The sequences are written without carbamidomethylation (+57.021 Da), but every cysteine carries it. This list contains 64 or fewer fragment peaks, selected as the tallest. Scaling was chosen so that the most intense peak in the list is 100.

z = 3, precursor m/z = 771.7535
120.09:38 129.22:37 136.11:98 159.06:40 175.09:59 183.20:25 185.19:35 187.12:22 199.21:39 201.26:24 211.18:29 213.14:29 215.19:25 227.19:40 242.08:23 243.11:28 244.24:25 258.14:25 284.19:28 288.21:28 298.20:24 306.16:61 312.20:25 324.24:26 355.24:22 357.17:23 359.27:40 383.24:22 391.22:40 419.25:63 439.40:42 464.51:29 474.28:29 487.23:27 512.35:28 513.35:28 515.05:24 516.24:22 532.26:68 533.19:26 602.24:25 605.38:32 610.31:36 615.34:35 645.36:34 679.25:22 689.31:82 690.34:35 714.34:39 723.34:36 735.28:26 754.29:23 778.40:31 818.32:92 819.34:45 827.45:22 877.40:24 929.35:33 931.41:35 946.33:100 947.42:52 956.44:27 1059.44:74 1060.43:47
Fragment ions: 175.09 y1 | 288.21 y2 | 359.27 y3 | 474.28 y4 | 602.24 y5 | 689.31 y6 | 818.32 y7 | 946.33 y8 | 1059.44 y9 | 306.16 b3 | 419.25 b4 | 532.26 b5 | 645.36 b6 | 931.41 b9 | 515.05 b10++ | 136.11 imm(Y) | 533.19 b5 iso1 | 690.34 y6 iso1 | 819.34 y7 iso1 | 947.42 y8 iso1 | 1060.43 y9 iso1
Peptide matches:
1) AAYLLLGNDPLLLQESQDAIR (firm)
Bond coverage: 15 of 20; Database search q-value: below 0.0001; Order not shown by the fragments: A1-Y3, G7-D9

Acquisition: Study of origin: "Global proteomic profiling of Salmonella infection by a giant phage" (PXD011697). Species: Salmonella phage SPN3US. Conditions of this sample: material: cells; medium: M9CA medium with glucose. enzyme=trypsin. Instrument for these spectra: Orbitrap Fusion Lumos. The fragment scans are low resolution (about ±0.5 m/z).